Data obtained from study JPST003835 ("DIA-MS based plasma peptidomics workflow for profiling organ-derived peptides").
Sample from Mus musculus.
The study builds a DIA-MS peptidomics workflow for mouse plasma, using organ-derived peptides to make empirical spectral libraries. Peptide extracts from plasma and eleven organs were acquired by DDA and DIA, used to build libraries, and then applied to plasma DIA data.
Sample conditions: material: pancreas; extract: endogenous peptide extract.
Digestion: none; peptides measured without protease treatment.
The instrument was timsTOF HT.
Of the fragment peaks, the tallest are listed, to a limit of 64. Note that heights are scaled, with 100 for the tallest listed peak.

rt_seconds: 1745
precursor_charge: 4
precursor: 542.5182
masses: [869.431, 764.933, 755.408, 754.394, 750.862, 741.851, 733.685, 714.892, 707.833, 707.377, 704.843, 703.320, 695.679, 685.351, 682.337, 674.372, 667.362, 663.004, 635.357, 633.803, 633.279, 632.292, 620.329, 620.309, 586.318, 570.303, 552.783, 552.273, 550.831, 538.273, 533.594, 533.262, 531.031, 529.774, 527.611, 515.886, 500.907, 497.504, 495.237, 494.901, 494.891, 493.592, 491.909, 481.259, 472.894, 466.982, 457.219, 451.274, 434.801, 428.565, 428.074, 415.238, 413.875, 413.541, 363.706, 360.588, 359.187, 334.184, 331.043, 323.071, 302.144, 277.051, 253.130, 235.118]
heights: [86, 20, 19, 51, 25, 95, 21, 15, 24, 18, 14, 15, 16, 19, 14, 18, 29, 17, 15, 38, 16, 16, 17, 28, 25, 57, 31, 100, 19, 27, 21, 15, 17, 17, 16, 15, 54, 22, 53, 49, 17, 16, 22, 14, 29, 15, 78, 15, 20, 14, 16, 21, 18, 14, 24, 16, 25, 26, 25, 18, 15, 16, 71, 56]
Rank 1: FARELHDPHYFSPIGFPH (prob. 90%)
Mods: none
Formula: C104H139N27O25
Calculated monoisotopic mass: 2166.0435 Da
Explained intensity: 46%
Protein match: Clusterin (Clu, Q06890)
Residues the ladder does not order: F1-H6, P8-H9, F11-S12, G15-F16, P17-H18
Fragment annotation:
ion	m/z
b9++	552.273
b12-H2O++	741.851
b7+	869.431
y4+	457.219
y2+	253.130
y5+	570.303
y2-H2O+	235.118
b12+++	500.907
b6+	754.394
b10++	633.803
y6+	667.362
y6++	334.184
b12++	750.862
int. PIGF	415.238
b13+++ iso1	533.594
b13+++	533.262